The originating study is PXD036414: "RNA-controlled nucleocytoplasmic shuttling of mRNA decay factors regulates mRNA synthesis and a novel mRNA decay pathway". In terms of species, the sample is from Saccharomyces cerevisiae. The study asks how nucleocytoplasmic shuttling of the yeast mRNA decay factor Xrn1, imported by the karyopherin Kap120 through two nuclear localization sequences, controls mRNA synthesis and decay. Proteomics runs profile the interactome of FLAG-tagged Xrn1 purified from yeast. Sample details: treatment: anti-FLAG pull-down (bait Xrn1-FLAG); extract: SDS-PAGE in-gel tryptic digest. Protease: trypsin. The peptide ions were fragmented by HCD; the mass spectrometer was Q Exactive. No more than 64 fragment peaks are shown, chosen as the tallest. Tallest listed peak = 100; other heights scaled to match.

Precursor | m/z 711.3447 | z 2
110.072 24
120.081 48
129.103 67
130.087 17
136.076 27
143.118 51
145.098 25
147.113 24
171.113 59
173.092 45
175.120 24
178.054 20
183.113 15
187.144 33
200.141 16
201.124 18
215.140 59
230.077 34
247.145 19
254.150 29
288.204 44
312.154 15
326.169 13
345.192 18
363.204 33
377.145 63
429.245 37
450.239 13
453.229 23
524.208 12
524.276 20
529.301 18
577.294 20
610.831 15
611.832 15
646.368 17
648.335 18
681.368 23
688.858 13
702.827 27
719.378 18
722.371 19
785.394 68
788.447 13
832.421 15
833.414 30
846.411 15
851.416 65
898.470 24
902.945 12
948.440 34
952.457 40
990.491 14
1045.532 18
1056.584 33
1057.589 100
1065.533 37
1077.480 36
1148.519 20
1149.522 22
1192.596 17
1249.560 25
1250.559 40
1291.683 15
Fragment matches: 147.11 y1 +K; 577.29 y6; 648.34 y7 +A; 785.39 y8 +H; 898.47 y9 +I; 1045.53 y10 +F; 1192.60 y11 +F; 230.08 b2 +ND; 377.15 b3 +F; 524.21 b4 +F; 129.10 y1-H2O; 130.09 y1-NH3; 702.83 precursor-NH3 2+; 110.07 H immonium; 120.08 F immonium
Best candidate: NDFFIHAQTGSGK, almost certain
PTMs: none | Calculated monoisotopic mass: 1420.6735 Da | Mass error: +0.9 ppm | Backbone bonds with an ion: 7 of 12 | From protein: ATP-dependent RNA helicase DBP7 (DBP7, P36120) | Organism: Saccharomyces cerevisiae